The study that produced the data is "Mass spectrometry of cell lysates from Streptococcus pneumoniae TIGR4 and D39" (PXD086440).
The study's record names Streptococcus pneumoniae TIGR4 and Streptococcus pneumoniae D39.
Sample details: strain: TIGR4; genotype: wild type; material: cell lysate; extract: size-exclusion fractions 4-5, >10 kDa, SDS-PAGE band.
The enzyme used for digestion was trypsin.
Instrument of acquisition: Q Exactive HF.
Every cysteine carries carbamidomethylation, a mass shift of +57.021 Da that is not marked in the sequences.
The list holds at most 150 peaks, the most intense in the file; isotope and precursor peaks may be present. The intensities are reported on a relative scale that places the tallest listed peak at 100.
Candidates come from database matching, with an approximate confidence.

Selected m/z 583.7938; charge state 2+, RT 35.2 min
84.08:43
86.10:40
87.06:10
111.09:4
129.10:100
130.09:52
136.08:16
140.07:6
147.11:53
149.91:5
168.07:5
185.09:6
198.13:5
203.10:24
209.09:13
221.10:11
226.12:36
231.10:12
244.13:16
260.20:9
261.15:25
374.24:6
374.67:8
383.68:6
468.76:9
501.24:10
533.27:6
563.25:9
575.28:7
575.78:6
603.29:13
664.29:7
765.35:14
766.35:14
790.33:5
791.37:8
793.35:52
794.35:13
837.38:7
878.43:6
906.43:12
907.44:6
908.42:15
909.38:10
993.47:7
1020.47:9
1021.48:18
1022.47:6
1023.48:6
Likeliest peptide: TENRYELNK
Confidence: very high, 99%
Competing matches: -
Theoretical neutral mass: 1165.5728 Da | Share of listed intensity explained: 70% | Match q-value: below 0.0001 | From protein: Pyridoxal 5'-phosphate synthase subunit PdxS (pdxS, Q04JN5) | Neutral mass: 1165.573 Da | Order not shown by the fragments: N3-R4
Annotated peaks: 147.11 [y1+] | 261.15 [y2+] | 374.24 [y3+] | 533.27 [y8++] | 231.10 [b2+] | 501.24 [b4+] | 664.29 [b5+] | 793.35 [b6+] | 906.43 [b7+] | 1020.47 [b8+] | 129.10 [y1-H2O+] | 130.09 [y1-NH3+] | 244.13 [y2-NH3+] | 203.10 [a2+] | 765.35 [a6+] | 575.28 [parent-NH3++] | 563.25 [ENRY internal] | 84.08 [K-NH3 immonium] | 86.10 [L/I immonium] | 87.06 [N immonium] | 136.08 [Y immonium] | 575.78 [parent-NH3++ M+1] | 794.35 [b6+ M+1] | 907.44 [b7+ M+1]